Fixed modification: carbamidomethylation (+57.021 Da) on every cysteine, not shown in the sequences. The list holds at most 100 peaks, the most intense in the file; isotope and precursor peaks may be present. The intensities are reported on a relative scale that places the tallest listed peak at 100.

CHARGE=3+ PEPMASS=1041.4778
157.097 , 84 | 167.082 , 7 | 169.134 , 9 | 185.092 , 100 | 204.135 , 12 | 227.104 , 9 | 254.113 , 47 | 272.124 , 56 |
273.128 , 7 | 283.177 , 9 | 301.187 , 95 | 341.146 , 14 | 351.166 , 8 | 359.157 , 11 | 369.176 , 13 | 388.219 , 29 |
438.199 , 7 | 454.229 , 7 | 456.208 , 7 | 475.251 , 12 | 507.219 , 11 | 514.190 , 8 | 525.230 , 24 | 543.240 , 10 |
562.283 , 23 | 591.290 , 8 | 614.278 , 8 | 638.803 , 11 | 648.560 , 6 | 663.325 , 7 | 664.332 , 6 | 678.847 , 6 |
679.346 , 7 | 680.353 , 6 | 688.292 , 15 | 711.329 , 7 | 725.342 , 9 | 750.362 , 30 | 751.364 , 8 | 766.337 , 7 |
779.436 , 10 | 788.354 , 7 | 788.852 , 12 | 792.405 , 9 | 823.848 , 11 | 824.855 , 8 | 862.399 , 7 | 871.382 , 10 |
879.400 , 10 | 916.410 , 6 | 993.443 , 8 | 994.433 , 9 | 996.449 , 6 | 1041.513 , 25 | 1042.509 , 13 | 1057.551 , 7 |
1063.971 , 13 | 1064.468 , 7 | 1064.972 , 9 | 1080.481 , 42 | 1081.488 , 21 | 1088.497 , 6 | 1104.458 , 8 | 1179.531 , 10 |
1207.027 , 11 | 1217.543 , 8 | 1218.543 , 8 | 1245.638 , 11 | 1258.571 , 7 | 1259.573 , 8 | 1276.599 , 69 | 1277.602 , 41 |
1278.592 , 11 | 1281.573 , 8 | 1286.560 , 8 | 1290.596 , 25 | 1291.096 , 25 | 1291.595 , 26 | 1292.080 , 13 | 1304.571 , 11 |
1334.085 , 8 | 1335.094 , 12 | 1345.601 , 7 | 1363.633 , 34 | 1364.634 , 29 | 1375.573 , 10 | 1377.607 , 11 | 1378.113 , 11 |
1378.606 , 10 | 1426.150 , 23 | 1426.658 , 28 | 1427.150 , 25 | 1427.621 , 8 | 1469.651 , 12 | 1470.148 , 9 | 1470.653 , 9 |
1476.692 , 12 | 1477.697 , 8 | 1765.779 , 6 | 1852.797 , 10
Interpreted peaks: y2 +GK = 204.14, y3 +P = 301.19, y4 +S = 388.22, y5 +S = 475.25, y6 +S = 562.28, y7 +T = 663.33, y8 +S = 750.36, y9 +E = 879.40, y10 +N = 993.44, y11 +S = 1080.48, y12 +V = 1179.53, y13 +P = 1276.60, y13++ = 638.80, y14 +S = 1363.63, y21++ = 1063.97, y26++ = 1290.60, y28++ +SS = 1377.61, y29++ +P = 1426.15, y30++ +S = 1469.65, b2 +SP = 185.09, b3 +S = 272.12, b4 +P = 369.18, b5 +S = 456.21, b6 +S = 543.24, b8 +PA = 711.33, b11 +AVN[Deamidated] = 996.45, b16++ = 766.34, b17++ +D = 823.85, y3-H2O = 283.18, y13-NH3 = 1259.57, y26-H2O++ = 1281.57, b2-H2O = 167.08, b3-H2O = 254.11, b4-H2O = 351.17, b5-H2O = 438.20, b6-H2O = 525.23, b15-NH3 = 1427.62, b18-H2O++ = 871.38, a2 = 157.10, int SPSS = 359.16, int PAAVN[Deamidated] = 454.23, int PAAVN[Deamidated]H = 591.29, int PVSNES = 614.28, b3 M+1 = 273.13, y7 M+1 = 664.33, y8 M+1 = 751.36, y21++ M+1 = 1064.47, y21++ M+2 = 1064.97, y11 M+1 = 1081.49, y13 M+1 = 1277.60, y26++ M+1 = 1291.10, y26++ M+2 = 1291.60, y14 M+1 = 1364.63, y28++ M+1 = 1378.11, y28++ M+2 = 1378.61, y29++ M+1 = 1426.66, y29++ M+2 = 1427.15, y30++ M+1 = 1470.15, y30++ M+2 = 1470.65
Possible sequences:
#1 SPSPSSPAAVN[Deamidated]HHSSSDISPVSNESTSSSPGK [firm, 99%]
Molecular formula: C127H200N38O54 | Calculated monoisotopic mass: 3121.4072 Da | From protein: Peroxisomal membrane protein PEX14 (PEX14, O75381) | Residues: 247-278

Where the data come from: The sample analysed here came from Homo sapiens. Proteolytic enzyme: trypsin. Peptides were fragmented with HCD.